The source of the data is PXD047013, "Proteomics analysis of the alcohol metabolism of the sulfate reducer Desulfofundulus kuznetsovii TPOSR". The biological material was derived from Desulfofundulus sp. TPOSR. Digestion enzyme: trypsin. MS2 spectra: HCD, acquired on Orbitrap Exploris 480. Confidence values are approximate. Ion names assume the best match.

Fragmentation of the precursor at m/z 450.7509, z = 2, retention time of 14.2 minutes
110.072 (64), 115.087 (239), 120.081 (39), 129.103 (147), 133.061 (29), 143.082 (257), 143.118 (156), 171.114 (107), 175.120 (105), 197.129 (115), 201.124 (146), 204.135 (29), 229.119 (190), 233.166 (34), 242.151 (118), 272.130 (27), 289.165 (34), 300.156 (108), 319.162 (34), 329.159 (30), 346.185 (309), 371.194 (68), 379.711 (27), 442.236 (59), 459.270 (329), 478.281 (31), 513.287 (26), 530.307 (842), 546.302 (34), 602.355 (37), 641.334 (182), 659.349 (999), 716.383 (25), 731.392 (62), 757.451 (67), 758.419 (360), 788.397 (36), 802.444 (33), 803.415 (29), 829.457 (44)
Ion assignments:
  143.12 a2
  171.11 b2
  175.12 y1
  242.15 internal-AGL
  289.17 y2
  300.16 b3
  371.19 b4
  442.24 b5
  459.27 y4
  530.31 y5
Best hit: IGEAAGLNR
Probability correct: 90%
Next best: IGEAALGNR [5%]
Molecular formula: C37H65N13O13
Bonds covered: 6 of 8
Protein match: HD domain-containing protein (GFC01_11290, A0A6N7ISC2)